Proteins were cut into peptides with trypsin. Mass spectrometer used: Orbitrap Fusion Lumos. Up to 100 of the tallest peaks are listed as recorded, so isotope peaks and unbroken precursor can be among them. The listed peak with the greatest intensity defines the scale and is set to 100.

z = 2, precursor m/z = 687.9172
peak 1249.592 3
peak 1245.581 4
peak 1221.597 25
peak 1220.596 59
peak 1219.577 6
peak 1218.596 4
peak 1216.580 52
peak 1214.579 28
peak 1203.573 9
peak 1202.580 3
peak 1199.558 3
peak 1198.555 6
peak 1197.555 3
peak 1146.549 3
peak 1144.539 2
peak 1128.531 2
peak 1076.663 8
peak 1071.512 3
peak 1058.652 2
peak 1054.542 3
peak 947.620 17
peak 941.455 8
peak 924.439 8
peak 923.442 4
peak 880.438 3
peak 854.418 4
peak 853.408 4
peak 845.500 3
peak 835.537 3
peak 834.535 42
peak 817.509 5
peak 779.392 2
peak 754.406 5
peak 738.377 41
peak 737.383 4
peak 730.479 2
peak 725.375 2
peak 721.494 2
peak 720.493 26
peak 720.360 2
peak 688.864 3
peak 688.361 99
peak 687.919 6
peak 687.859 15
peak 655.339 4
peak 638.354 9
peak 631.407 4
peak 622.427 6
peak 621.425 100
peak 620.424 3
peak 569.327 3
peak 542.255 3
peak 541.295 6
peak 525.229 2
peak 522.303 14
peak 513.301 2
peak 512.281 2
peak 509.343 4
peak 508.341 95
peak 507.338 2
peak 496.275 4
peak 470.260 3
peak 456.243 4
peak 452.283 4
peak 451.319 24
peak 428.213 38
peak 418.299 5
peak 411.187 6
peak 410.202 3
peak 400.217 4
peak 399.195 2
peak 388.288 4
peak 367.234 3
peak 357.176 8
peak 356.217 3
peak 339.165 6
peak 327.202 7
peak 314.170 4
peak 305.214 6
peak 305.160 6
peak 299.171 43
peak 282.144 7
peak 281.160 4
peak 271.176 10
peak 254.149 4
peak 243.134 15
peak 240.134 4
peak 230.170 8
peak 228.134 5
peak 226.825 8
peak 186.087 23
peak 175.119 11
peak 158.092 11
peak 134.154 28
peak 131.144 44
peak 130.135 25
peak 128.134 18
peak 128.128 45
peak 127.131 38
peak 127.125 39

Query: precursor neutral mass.
1373.820 Da, from (m/z − 1.00728) × 2.

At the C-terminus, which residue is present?
The residue is lysine (K).

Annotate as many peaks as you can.
ion	m/z
y1	451.319
y2	508.341
y3	621.425
y4	720.493
y5	834.535
y6	947.620
y7	1076.663
b2	186.087
b3	299.171
b4	428.213
b5	541.295
b6	655.339
b7	754.406
y5-NH3	817.509
y7-H2O	1058.652
b3-H2O	281.160
b3-NH3	282.144
b4-H2O	410.202
b4-NH3	411.187
b7-NH3	737.383
a2	158.092
a3	271.176
a4	400.217
a5	513.301
parent²⁺	687.919
IN internal	228.134
LE internal	243.134
ALE internal	314.170
INV internal	327.202
EIN-H2O internal	339.165
LEI internal	356.217
EIN internal	357.176
EINV internal	456.243
LEIN internal	470.260
cleaved tag	305.214
reporter	127.125
reporter	127.131
reporter	128.128
reporter	128.134
reporter	130.135
reporter	131.144
reporter	134.154
y2 M+1	509.343
y3 M+1	622.427
y4 M+1	721.494
y5 M+1	835.537

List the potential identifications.
1) NALEINVLGK(+304.21) | 99%

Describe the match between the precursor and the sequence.
Expected m/z 687.9174; deviation -0.3 ppm.

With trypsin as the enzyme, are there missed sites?
Zero.

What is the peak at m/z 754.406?
At m/z 754.406 the ion is b7, which denotes the first 7 residues (NALEINV), charge 1+.